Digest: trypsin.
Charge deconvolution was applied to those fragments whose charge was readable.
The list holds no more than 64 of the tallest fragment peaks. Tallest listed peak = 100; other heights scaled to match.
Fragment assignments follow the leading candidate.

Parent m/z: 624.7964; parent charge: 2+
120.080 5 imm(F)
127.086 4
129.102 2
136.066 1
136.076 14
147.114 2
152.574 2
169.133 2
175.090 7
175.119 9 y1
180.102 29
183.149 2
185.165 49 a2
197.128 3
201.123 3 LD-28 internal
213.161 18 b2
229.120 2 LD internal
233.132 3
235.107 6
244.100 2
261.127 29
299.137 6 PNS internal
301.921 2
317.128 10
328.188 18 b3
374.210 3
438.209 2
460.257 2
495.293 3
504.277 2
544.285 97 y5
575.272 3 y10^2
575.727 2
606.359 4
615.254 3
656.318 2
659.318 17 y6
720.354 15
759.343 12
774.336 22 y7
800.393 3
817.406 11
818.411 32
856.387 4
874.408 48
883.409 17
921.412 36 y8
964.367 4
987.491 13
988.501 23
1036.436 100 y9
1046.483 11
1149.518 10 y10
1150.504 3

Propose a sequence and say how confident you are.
{"VLDFDDPNSAR": "confident"}

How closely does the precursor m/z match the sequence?
The theoretical m/z is 624.7964, which gives an error of 0.0 ppm.

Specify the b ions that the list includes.
b2 and b3.

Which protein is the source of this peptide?
SFRICE_013442 (LOC118279277, A0A2H1VIL1, Spodoptera frugiperda), residues 135 to 145 (shared; other genes: 1).

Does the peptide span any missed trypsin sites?
Missed sites: 0.